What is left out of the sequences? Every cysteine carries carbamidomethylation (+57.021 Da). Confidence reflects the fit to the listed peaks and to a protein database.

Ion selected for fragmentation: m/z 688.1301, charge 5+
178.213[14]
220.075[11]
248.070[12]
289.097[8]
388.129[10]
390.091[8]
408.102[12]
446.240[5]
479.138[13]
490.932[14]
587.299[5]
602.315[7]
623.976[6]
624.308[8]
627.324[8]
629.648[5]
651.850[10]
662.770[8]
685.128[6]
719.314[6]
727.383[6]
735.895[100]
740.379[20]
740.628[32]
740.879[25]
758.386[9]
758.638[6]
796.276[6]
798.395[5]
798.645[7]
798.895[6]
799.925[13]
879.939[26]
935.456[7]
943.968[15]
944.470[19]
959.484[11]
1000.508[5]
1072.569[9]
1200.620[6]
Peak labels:
602.315 → y9²⁺
651.850 → y10²⁺
735.895 → y12²⁺
490.932 → y12³⁺
799.925 → y13²⁺
879.939 → y14²⁺
943.968 → y15²⁺
629.648 → y15³⁺
1000.508 → y16²⁺
248.070 → b2
408.102 → b3
479.138 → b4
796.276 → b7
662.770 → b12²⁺
719.314 → b13²⁺
727.383 → y12-NH3²⁺
935.456 → y15-NH3²⁺
390.091 → b3-H2O
220.075 → a2
289.097 → int(QC)
446.240 → int(PGYK)
944.470 → y15²⁺ 13C
Candidate sequences: {"CSCAPGYKLGDDLLQCQPAVKFPCGRPWR": "probable"}
Elemental formula: C149H230N44O42S4
Monoisotopic mass: 3435.6097 Da
Error: +1.3 ppm
Share of listed intensity explained: 62%
Bond coverage: 12 of 28
Protein: Vitamin K-dependent protein C (PROC, A0A1D5QSH6)

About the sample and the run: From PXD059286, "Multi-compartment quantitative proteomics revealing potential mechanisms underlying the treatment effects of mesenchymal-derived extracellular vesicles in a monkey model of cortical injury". Organism: Macaca mulatta. Sample conditions: material: depleted plasma; health: cortical injury of primary motor cortex; time: 14 days after injury (before second infusion). For digestion, trypsin was used. The instrument was Orbitrap Fusion Lumos, and the fragmentation method was HCD.